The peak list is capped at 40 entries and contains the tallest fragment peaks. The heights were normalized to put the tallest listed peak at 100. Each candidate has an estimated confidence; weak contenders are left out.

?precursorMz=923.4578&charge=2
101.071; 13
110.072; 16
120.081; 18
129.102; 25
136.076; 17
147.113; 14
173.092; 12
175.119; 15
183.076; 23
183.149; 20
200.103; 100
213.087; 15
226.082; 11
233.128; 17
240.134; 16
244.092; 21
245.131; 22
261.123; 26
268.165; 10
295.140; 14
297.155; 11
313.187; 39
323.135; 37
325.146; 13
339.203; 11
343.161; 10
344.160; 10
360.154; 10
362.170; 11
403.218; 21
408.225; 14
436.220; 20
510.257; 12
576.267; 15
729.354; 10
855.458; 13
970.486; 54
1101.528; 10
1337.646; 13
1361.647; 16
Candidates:
  AQLATPYMPTYVDFTK - 0.90
Chemical formula: C86H128N18O25S
Matched intensity: 49%
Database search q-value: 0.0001
Organism: Neurospora crassa
Fragment ions:
101.071; 13 [immonium Q]
110.072; 16 [?]
120.081; 18 [immonium F]
129.102; 25 [y1-H2O]
136.076; 17 [immonium Y]
147.113; 14 [y1]
173.092; 12 [?]
175.119; 15 [?]
183.076; 23 [b2-NH3]
183.149; 20 [?]
200.103; 100 [b2]
213.087; 15 [?]
226.082; 11 [?]
233.128; 17 [?]
240.134; 16 [?]
244.092; 21 [?]
245.131; 22 [?]
261.123; 26 [?]
268.165; 10 [?]
295.140; 14 [?]
297.155; 11 [?]
313.187; 39 [b3]
323.135; 37 [?]
325.146; 13 [?]
339.203; 11 [?]
343.161; 10 [?]
344.160; 10 [internal TPY-H2O]
360.154; 10 [?]
362.170; 11 [internal TPY]
403.218; 21 [?]
408.225; 14 [?]
436.220; 20 [?]
510.257; 12 [y4]
576.267; 15 [internal PTYVD]
729.354; 10 [?]
855.458; 13 [?]
970.486; 54 [y8]
1101.528; 10 [y9]
1337.646; 13 [?]
1361.647; 16 [y11]

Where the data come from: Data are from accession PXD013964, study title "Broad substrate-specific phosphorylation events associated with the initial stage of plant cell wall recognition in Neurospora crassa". Source species: Neurospora crassa. Sample details: strain: FGSC 2489; genotype: wild type; medium: Vogel's salts, pre-grown on 2% sucrose; treatment: glucomannodextrins; dose: 2 mM; time: 2 minute. Enzymatic digestion was performed using trypsin. Acquisition instrument: Q Exactive.